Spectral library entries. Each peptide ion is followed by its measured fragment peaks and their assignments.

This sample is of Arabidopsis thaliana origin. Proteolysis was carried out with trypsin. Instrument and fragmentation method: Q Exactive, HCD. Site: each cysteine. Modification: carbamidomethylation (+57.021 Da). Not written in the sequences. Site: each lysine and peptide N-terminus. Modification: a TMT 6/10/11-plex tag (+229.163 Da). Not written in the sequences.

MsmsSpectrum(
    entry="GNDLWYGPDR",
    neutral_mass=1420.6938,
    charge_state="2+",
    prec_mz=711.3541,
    peak_list=[(136.076,12.0,"imm. Y"),(158.092,4.9,"y1-NH3"),(159.092,12.5,"imm. W"),(175.119,67.2,"y1"),(213.087,5.3,"int. PD"),(230.114,3.8),(230.170,21.3,"tag ion"),(270.108,6.5,"int. GPD"),(273.119,6.0,"y2-NH3"),(287.191,6.7,"b1"),(327.166,4.5),(370.172,21.4,"y3-NH3"),(387.199,6.1,"y3"),(401.234,6.6,"b2"),(427.193,30.7,"y4-NH3"),(444.220,15.3,"y4"),(444.279,6.8),(515.260,4.9),(516.261,100.0,"b3"),(590.258,12.4,"y5-NH3"),(607.283,13.6,"y5"),(628.352,3.8),(629.346,50.0,"b4"),(690.341,4.4),(702.348,6.9,"p-H2O^2"),(702.845,16.0,"p-NH3^2"),(787.431,17.8,"a5"),(793.363,12.1,"y6"),(815.425,46.0,"b5"),(906.447,53.8,"y7"),(950.495,9.0,"a6"),(978.489,19.1,"b6"),(1021.470,4.1,"y8"),(1035.510,13.7,"b7"),(1135.516,4.0,"y9"),(1192.537,8.3),(1247.572,15.3),(1263.578,13.3),(1264.578,34.0),(1265.578,34.9)]
)
Conf.: 0.99

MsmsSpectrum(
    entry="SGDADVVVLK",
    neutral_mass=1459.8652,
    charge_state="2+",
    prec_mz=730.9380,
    peak_list=[(173.149,5.8),(173.446,10.0),(173.466,4.7),(230.170,73.5,"tag ion"),(248.181,8.2),(289.206,5.3,"a1"),(317.201,12.9,"b1"),(376.275,54.3,"y1"),(479.803,5.1),(489.250,69.4,"b3"),(489.359,45.8,"y2"),(546.382,5.3),(560.282,7.5,"b4"),(588.428,42.6,"y3"),(642.399,6.6),(675.314,100.0,"b5"),(687.498,28.8,"y4"),(717.885,5.6),(721.935,17.5,"p-H2O^2"),(722.435,18.0,"p-H2O^2+i"),(746.393,5.2),(774.382,52.9,"b6"),(786.565,39.7,"y5"),(815.951,4.7),(845.453,6.5,"a7"),(873.451,74.0,"b7"),(901.587,10.8,"y6"),(972.522,44.7,"b8"),(1016.557,6.2),(1017.060,9.3),(1085.608,23.5,"b9"),(1087.647,6.4,"y8"),(1144.675,8.7,"y9"),(1231.696,15.6),(1286.739,7.3),(1287.726,4.8),(1288.719,5.4),(1302.742,27.1),(1303.744,60.7),(1306.757,41.1)]
)
Conf.: 0.99